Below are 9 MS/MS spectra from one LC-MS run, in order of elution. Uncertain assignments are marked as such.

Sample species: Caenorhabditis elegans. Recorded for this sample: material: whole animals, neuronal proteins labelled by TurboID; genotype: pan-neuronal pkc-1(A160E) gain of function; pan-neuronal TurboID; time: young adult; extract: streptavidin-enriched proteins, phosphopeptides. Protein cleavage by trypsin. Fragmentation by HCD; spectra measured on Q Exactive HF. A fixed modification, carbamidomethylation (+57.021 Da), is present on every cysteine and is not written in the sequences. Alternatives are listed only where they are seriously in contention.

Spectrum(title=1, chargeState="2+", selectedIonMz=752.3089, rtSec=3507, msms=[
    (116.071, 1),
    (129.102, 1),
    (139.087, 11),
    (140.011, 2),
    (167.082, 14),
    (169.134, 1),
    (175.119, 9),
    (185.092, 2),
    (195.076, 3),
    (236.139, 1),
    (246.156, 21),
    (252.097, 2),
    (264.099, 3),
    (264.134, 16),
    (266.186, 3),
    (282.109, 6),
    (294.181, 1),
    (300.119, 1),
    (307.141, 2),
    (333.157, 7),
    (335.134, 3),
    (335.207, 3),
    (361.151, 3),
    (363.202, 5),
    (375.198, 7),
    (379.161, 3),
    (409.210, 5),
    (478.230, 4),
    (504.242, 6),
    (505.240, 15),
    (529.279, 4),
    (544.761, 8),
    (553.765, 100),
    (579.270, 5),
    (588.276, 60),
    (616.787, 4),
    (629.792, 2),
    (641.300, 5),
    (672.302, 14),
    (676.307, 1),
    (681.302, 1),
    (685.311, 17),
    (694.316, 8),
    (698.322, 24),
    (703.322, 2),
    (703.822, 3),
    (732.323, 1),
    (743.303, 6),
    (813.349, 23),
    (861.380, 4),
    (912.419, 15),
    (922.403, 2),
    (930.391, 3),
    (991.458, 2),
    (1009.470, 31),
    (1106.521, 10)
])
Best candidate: ETS[Phospho]PPVDGHEEAR, very strong, 98%
Chemical formula: C58H91N18O27P
Theoretical neutral mass: 1502.6039 Da
Intensity explained: 69%
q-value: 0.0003
Observed mass: 1502.603 Da
Order not fixed by the main ion series: E1-S3
Peak labels: 175.119 = y1 | 246.156 = y2 | 375.198 = y3 | 504.242 = y4 | 641.300 = y5 | 698.322 = y6 | 813.349 = y7 | 912.419 = y8 | 1009.470 = y9 | 505.240 = y9^2 | 1106.521 = y10 | 553.765 = y10^2 | 991.458 = y9-H2O | 544.761 = y10-H2O^2 | 588.276 = y11-H3PO4^2 | 300.119 = b3-H3PO4 | 703.322 = prec-H3PO4^2 | 743.303 = prec-H2O^2 | 294.181 = internal PPV | 409.210 = internal PPVD | 703.822 = prec-H3PO4^2 13C

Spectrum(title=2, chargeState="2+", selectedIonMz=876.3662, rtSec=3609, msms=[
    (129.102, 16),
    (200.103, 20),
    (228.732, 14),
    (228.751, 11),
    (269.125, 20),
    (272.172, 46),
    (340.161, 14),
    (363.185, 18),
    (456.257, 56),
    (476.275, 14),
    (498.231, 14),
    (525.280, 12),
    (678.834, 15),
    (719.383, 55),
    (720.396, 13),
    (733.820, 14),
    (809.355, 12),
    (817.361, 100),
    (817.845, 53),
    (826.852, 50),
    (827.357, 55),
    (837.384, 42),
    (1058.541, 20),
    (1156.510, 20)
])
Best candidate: AQSAAS[Phospho]PGGQPPS[Phospho]PSPR, weak, 60%; alternatively AQS[Phospho]AASPGGQPPS[Phospho]PSPR, very weak, 20%; alternatively AQSAAS[Phospho]PGGQPPSPS[Phospho]PR, very weak, 5%
Observed mass: 1750.718 Da
Peak labels, taking the likeliest candidate: 272.172 = y2 | 456.257 = y4 | 817.361 = y7 | 1156.510 = y11 | 200.103 = b2 | 525.280 = y5-H3PO4 | 719.383 = y7-H3PO4 | 1058.541 = y11-H3PO4 | 269.125 = b3-H2O | 340.161 = b4-H2O | 498.231 = b6-H3PO4 | 837.384 = b10-H3PO4

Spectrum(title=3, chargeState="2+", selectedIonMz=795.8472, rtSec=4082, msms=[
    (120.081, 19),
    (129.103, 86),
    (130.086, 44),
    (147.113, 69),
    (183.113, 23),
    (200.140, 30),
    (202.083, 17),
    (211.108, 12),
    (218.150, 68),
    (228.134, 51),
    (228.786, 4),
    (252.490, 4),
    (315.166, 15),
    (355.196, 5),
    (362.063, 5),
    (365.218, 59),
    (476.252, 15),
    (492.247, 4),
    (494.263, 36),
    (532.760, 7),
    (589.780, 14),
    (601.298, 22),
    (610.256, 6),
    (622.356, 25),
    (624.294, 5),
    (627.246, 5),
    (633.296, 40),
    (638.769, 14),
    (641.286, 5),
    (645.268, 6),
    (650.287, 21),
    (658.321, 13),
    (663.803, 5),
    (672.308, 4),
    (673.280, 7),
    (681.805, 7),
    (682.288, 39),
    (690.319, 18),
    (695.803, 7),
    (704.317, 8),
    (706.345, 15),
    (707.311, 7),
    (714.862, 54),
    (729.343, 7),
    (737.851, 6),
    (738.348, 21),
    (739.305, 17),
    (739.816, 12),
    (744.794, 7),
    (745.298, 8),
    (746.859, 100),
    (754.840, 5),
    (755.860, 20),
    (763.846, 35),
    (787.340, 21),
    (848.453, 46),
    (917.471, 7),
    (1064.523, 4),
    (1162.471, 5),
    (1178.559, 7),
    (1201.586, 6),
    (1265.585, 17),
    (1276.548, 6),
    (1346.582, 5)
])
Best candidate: INSGGM[Oxidation]S[Phospho]PEKEFAK, very strong, 99%
Chemical formula: C64H104N17O26PS
Theoretical neutral mass: 1589.6797 Da
Intensity explained: 77%
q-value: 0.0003
Observed mass: 1589.680 Da
Order not fixed by the main ion series: G5-S7, P8-E9
Peak labels: 147.113 = y1 | 218.150 = y2 | 365.218 = y3 | 494.263 = y4 | 622.356 = y5 | 848.453 = y7 | 610.256 = y10^2 | 638.769 = y11^2 | 682.288 = y12^2 | 739.305 = y13^2 | 228.134 = b2 | 315.166 = b3 | 129.103 = y1-H2O | 130.086 = y1-NH3 | 476.252 = y4-H2O | 917.471 = y8-H3PO4 | 532.760 = y9-H3PO4^2 | 1178.559 = y11-H3PO4 | 589.780 = y11-H3PO4^2 | 1265.585 = y12-H3PO4 | 633.296 = y12-H3PO4^2 | 650.287 = y12-CH4SO^2 | 673.280 = y12-H2O^2 | 690.319 = y13-H3PO4^2 | 707.311 = y13-CH4SO^2 | 211.108 = b2-NH3 | 645.268 = b7-H3PO4 | 1162.471 = b11-CH4SO | 200.140 = a2 | 746.859 = prec-H3PO4^2 | 763.846 = prec-CH4SO^2 | 787.340 = prec-NH3^2 | 202.083 = internal NS | 355.196 = internal PEK | 120.081 = immonium F

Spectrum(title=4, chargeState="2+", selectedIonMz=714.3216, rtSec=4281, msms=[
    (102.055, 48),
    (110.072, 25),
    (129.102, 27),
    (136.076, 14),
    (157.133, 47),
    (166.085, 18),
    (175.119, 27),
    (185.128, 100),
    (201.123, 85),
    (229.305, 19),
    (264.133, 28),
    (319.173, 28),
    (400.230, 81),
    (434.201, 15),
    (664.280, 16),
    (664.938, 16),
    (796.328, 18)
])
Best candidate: ALLSCSGAST[Phospho]PQR, weak, 50%; alternatively ALLSCSGAS[Phospho]TPQR, very weak, 20%; alternatively ALLSCS[Phospho]GASTPQR, very weak, 10%; alternatively ALLS[Phospho]CSGASTPQR, very weak, 10%
Observed mass: 1426.629 Da
Peak labels, taking the likeliest candidate: 175.119 = y1 | 400.230 = y3 | 796.328 = y7 | 185.128 = b2 | 157.133 = a2 | 201.123 = internal LS

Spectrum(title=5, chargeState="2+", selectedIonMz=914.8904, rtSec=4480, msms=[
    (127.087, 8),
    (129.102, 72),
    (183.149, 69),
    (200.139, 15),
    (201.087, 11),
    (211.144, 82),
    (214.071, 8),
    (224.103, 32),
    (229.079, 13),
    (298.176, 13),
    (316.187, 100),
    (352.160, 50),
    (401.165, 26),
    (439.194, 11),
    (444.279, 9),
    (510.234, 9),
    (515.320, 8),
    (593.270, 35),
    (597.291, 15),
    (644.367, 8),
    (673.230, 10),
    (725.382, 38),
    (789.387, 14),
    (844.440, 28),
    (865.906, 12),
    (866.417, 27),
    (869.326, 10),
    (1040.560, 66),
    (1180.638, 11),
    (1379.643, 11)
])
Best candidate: GPS[Phospho]QTGT[Phospho]PVAEEAKPIS, strong, 85%; alternatively GPS[Phospho]QT[Phospho]GTPVAEEAKPIS, very weak, 10%; alternatively GPSQT[Phospho]GT[Phospho]PVAEEAKPIS, very weak, 5%
Chemical formula: C71H119N19O33P2
Theoretical neutral mass: 1827.7693 Da
Intensity explained: 71%
Observed mass: 1827.766 Da
Order not fixed by the main ion series: G1-Q4, T5-T7, P8-V9, A10-E11, P15-S17
Peak labels, taking the likeliest candidate: 316.187 = y3 | 444.279 = y4 | 515.320 = y5 | 644.367 = y6 | 844.440 = y8 | 1040.560 = y10 | 1379.643 = y13 | 298.176 = y3-H2O | 1180.638 = y12-H3PO4 | 224.103 = b3-H3PO4 | 352.160 = b4-H3PO4 | 510.234 = b6-H3PO4 | 127.087 = a2 | 865.906 = prec-H3PO4^2 | 183.149 = internal PI-CO | 200.139 = internal AK | 201.087 = internal AE | 211.144 = internal PI | 401.165 = internal AEEA | 597.291 = internal PVAEEA

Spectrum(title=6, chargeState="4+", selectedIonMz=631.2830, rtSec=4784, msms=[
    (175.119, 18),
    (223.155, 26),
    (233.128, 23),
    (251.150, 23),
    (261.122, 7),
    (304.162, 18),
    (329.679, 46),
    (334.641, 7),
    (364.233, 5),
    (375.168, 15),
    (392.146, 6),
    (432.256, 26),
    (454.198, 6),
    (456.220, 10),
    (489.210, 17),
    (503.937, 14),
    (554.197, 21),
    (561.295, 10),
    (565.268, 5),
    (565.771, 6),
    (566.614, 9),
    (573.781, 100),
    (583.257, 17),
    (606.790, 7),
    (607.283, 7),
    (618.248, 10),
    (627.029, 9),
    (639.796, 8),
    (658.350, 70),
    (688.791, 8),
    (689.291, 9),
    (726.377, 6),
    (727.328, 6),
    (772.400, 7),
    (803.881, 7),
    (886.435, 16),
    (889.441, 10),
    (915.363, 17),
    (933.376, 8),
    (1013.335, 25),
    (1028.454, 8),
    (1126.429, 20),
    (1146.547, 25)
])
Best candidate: SERT[Phospho]PCSDIHIPYNNPEKER, moderate, 70%; alternatively S[Phospho]ERTPCSDIHIPYNNPEKER, very weak, 25%
Observed mass: 2521.103 Da
Peak labels, taking the likeliest candidate: 175.119 = y1 | 304.162 = y2 | 432.256 = y3 | 561.295 = y4 | 658.350 = y5 | 329.679 = y5^2 | 772.400 = y6 | 886.435 = y7 | 1146.547 = y9 | 573.781 = y9^2 | 503.937 = y12^3 | 554.197 = b4 | 1013.335 = b8 | 1126.429 = b9 | 688.791 = b11^2 | 565.268 = y9-NH3^2 | 456.220 = b4-H3PO4 | 915.363 = b8-H3PO4 | 1028.454 = b9-H3PO4 | 583.257 = b10-H3PO4^2 | 639.796 = b11-H3PO4^2 | 606.790 = prec-H3PO4^4 | 627.029 = prec-NH3^4 | 223.155 = internal IH-CO | 233.128 = internal PY-CO | 251.150 = internal IH | 261.122 = internal PY | 364.233 = internal IHI | 375.168 = internal PYN | 489.210 = internal PYNN | 565.771 = y9-NH3^2 13C | 689.291 = b11^2 13C

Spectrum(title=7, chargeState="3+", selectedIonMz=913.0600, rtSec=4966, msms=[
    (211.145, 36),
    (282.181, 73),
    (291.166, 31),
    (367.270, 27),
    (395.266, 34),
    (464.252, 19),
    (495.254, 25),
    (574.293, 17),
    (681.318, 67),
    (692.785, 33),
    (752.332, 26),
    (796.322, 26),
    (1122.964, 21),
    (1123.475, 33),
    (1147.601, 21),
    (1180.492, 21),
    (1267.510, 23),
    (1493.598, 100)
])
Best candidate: APLLTEQQHQPESGEES[Phospho]DGEGFGSK, moderate, 65%; alternatively APLLTEQQHQPES[Phospho]GEESDGEGFGSK, very weak, 25%
Observed mass: 2736.158 Da
Peak labels, taking the likeliest candidate: 291.166 = y3 | 495.254 = y5 | 681.318 = y7 | 282.181 = b3 | 395.266 = b4 | 1267.510 = y13-H3PO4 | 1493.598 = y15-H3PO4 | 1122.964 = y21-H3PO4^2 | 367.270 = a4 | 211.145 = internal PL | 1123.475 = y21-H3PO4^2 13C

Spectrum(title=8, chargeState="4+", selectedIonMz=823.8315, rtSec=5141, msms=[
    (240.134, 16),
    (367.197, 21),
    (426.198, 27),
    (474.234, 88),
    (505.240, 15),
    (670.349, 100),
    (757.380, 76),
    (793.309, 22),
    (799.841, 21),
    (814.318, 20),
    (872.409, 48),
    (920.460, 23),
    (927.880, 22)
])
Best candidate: SSVSHEDS[Phospho]PAAQYFHDNESDHDSPVPSDR, very weak, 30%; alternatively SS[Phospho]VSHEDSPAAQYFHDNESDHDSPVPSDR, very weak, 10%; alternatively SSVS[Phospho]HEDSPAAQYFHDNESDHDSPVPSDR, very weak, 10%; alternatively S[Phospho]SVSHEDSPAAQYFHDNESDHDSPVPSDR, very weak, 5%
Observed mass: 3291.297 Da
Peak labels, taking the likeliest candidate: 474.234 = y4 | 670.349 = y6 | 757.380 = y7 | 872.409 = y8 | 505.240 = y9^2 | 927.880 = b17-H3PO4^2 | 240.134 = internal PAA

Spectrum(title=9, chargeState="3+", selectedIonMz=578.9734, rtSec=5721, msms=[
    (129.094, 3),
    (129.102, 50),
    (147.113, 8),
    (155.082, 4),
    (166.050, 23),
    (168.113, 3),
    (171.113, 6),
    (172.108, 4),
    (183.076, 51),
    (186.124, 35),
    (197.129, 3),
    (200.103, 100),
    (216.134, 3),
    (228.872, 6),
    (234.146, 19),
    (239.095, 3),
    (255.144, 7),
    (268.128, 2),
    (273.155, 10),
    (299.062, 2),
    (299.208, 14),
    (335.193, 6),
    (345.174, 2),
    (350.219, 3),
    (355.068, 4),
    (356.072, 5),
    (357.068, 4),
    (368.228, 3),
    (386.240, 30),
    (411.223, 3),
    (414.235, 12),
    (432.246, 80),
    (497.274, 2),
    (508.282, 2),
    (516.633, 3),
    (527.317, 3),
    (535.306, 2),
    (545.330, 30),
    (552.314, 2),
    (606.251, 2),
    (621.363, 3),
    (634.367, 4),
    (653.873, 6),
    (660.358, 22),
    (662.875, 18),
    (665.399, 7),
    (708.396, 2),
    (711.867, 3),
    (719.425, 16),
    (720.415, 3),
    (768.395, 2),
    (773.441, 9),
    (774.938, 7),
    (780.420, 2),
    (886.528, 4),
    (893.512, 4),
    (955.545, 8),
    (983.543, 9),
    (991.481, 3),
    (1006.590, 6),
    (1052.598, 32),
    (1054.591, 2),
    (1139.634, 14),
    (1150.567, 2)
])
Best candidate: AQIGKSPS[Phospho]LLDIPTSK, strong, 90%; alternatively AQIGKS[Phospho]PSLLDIPTSK, very weak, 10%
Chemical formula: C73H128N19O27P
Theoretical neutral mass: 1733.8965 Da
Intensity explained: 81%
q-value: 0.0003
Observed mass: 1733.898 Da
Order not fixed by the main ion series: A1-Q2, G4-S6, P7-S8
Peak labels, taking the likeliest candidate: 147.113 = y1 | 234.146 = y2 | 335.193 = y3 | 432.246 = y4 | 545.330 = y5 | 660.358 = y6 | 773.441 = y7 | 886.528 = y8 | 1150.567 = y10 | 711.867 = y13^2 | 200.103 = b2 | 129.102 = y1-H2O | 216.134 = y2-H2O | 414.235 = y4-H2O | 527.317 = y5-H2O | 955.545 = y9-H3PO4 | 1052.598 = y10-H3PO4 | 1139.634 = y11-H3PO4 | 634.367 = y12-H3PO4^2 | 662.875 = y13-H3PO4^2 | 719.425 = y14-H3PO4^2 | 183.076 = b2-NH3 | 172.108 = a2 | 171.113 = internal IG | 186.124 = internal GK | 255.144 = internal GKS-H2O | 273.155 = internal GKS | 299.208 = internal IGK | 386.240 = internal IGKS | 606.251 = internal PS[Phospho]LLD